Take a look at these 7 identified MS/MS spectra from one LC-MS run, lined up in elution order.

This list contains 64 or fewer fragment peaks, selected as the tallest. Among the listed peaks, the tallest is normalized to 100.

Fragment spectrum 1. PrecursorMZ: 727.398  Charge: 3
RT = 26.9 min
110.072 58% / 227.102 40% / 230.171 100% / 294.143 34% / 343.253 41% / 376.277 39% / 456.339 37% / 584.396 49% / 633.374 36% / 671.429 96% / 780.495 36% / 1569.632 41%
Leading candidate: [TMT6plex]-LIQSHPEAVDDIQEK[TMT6plex]
Posterior probability: 0.90
Next best: none
PTMs: a TMT 6/10/11-plex tag on the N-terminus and a TMT 6/10/11-plex tag on K15
Interpreted peaks: 230.171: intact tag, 671.429: b4+, 110.072: immonium H, 584.396: b3+, 343.253: b1+, 227.102: internal PE, 376.277: y1+, 456.339: b2+, 633.374: y3+

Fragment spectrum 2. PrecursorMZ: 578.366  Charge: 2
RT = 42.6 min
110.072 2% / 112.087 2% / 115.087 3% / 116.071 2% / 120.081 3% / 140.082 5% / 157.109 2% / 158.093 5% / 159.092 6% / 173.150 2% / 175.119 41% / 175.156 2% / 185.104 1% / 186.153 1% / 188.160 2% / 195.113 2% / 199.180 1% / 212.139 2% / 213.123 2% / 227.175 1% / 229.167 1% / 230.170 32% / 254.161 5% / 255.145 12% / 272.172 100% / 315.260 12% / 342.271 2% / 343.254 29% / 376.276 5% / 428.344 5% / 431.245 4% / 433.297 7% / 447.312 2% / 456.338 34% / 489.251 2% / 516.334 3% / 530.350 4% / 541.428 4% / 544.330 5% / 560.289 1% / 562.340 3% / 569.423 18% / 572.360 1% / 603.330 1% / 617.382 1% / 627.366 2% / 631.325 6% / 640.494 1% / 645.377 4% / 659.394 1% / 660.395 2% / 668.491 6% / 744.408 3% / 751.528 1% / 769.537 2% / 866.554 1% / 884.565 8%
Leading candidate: [TMT6plex]-LLIVTDPR
Posterior probability: 0.99
Next best: none
PTMs: a TMT 6/10/11-plex tag on the N-terminus
Interpreted peaks: 272.172: y2+, 175.119: y1+, 456.338: b2+, 230.170: intact tag, 343.254: b1+, 569.423: b3+, 255.145: y2-NH3+, 315.260: a1+, 884.565: b6+, 668.491: b4+, 254.161: y2-H2O+, 428.344: a2+, 158.093: y1-NH3+, 541.428: a3+, 112.087: immonium R-NH3, 769.537: b5+, 157.109: y1-H2O+, 227.175: internal LI, 640.494: a4+, 866.554: b6-H2O+, 199.180: internal LI-CO, 751.528: b5-H2O+
Probably mixed in: [TMT6plex]-GSGLTWNNLEGK[TMT6plex] [z=3] - 376.276: y1+, 431.245: b3+, 433.297: y2+, 544.330: b4+, 562.340: y3+, 645.377: b5+

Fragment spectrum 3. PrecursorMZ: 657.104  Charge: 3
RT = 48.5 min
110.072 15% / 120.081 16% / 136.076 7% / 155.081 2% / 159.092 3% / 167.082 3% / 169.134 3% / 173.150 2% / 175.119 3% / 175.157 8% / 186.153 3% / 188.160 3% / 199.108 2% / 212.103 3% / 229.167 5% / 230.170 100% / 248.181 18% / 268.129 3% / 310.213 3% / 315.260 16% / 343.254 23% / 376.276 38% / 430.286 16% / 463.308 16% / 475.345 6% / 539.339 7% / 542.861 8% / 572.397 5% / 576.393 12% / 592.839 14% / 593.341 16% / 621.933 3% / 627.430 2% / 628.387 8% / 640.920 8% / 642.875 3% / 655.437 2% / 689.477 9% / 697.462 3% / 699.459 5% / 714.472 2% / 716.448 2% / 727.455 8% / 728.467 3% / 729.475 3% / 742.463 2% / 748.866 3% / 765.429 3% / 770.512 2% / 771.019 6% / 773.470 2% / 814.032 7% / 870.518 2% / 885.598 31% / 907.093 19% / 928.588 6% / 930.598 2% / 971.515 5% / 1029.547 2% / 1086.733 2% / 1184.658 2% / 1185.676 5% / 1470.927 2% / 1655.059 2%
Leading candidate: [TMT6plex]-LSPTVK[TMT6plex]PVLLSK[TMT6plex]
Posterior probability: 0.99
Next best: none
PTMs: a TMT 6/10/11-plex tag on the N-terminus, a TMT 6/10/11-plex tag on K6 and a TMT 6/10/11-plex tag on K12
Interpreted peaks: 230.170: intact tag, 376.276: y1+, 885.598: y6+, 343.254: b1+, 463.308: y2+, 430.286: b2+, 315.260: a1+, 576.393: y3+, 689.477: y4+, 727.455: b5+, 628.387: b4+, 640.920: b8++, 542.861: b6++, 814.032: y11++, 699.459: a5+, 621.933: y7++, 310.213: internal PVL, 697.462: b9++, 655.437: internal PTVK[TMT6plex], 770.512: y10++

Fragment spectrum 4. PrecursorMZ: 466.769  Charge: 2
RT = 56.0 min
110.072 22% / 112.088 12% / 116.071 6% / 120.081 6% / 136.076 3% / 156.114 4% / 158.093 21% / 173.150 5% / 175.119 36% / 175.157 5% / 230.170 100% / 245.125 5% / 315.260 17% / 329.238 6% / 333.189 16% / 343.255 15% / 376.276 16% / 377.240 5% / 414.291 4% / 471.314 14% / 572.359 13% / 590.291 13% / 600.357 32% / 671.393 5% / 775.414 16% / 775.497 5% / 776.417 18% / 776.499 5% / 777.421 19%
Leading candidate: [TMT6plex]-IAGEASR
Posterior probability: 0.99
Next best: none
PTMs: a TMT 6/10/11-plex tag on the N-terminus
Interpreted peaks: 230.170: intact tag, 175.119: y1+, 600.357: b4+, 158.093: y1-NH3+, 315.260: a1+, 333.189: y3+, 343.255: b1+, 471.314: b3+, 572.359: a4+, 590.291: y6+, 112.088: immonium R-NH3, 671.393: b5+, 245.125: y2-NH3+, 414.291: b2+

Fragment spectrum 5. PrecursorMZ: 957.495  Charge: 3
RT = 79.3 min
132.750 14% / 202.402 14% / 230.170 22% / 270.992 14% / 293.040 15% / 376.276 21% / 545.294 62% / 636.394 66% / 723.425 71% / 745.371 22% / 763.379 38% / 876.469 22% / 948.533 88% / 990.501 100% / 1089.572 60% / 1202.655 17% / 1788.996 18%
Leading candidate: [TMT6plex]-EGPYSINVLYADEEIPQSPYK[TMT6plex]
Posterior probability: 0.90
Next best: none
PTMs: a TMT 6/10/11-plex tag on the N-terminus and a TMT 6/10/11-plex tag on K21
Interpreted peaks: 990.501: b7+, 948.533: y6+, 723.425: y4+, 636.394: y3+, 1089.572: b8+, 763.379: b5+, 230.170: intact tag, 745.371: b5-H2O+, 876.469: b6+, 376.276: y1+, 1202.655: b9+

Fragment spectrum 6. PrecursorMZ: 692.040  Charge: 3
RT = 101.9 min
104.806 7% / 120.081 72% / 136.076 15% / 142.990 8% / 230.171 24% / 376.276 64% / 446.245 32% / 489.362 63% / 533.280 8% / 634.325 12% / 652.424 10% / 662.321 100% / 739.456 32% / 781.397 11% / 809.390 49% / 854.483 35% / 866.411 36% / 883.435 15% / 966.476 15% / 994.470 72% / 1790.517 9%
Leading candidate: [TMT6plex]-TDSEFGQLIDSYIK[TMT6plex]
Posterior probability: 0.99
Next best: none
PTMs: a TMT 6/10/11-plex tag on the N-terminus and a TMT 6/10/11-plex tag on K14
Interpreted peaks: 662.321: b4+, 120.081: immonium F, 994.470: b7+, 376.276: y1+, 489.362: y2+, 809.390: b5+, 866.411: b6+, 854.483: y5+, 739.456: y4+, 446.245: b2+, 230.171: intact tag, 966.476: a7+, 136.076: immonium Y, 634.325: a4+, 781.397: a5+, 652.424: y3+, 533.280: b3+

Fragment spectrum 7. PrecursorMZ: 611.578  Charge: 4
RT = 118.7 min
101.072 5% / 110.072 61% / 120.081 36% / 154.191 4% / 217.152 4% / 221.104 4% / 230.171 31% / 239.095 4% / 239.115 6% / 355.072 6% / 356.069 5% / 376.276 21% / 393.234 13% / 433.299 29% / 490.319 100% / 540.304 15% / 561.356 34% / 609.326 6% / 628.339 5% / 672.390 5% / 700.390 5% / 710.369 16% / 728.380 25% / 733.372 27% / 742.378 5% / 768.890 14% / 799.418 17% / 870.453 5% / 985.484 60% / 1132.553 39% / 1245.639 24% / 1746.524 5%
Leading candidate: [TMT6plex]-YFSTAADFIHTALSQAGGK[TMT6plex]
Posterior probability: 0.99
Next best: none
PTMs: a TMT 6/10/11-plex tag on the N-terminus and a TMT 6/10/11-plex tag on K19
Interpreted peaks: 490.319: y3+, 110.072: immonium H, 985.484: b7+, 1132.553: b8+, 120.081: immonium F, 561.356: y4+, 230.171: intact tag, 433.299: y2+, 733.372: b11-H2O++, 728.380: b4+, 1245.639: b9+, 376.276: y1+, 799.418: b5+, 710.369: b4-H2O+, 540.304: b2+, 768.890: b12-H2O++, 393.234: b1+, 609.326: b3-H2O+, 239.115: internal HT, 742.378: b11++, 672.390: y5-NH3+, 870.453: b6+, 700.390: a4+, 101.072: immonium Q, 221.104: internal HT-H2O, 217.152: y2++

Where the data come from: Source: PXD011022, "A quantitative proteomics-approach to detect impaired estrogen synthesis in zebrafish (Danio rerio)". The sample is from Danio rerio. Experimental condition: material: testis; time: 21 days exposure. Enzyme used for proteolysis: trypsin. These spectra were measured on Q Exactive.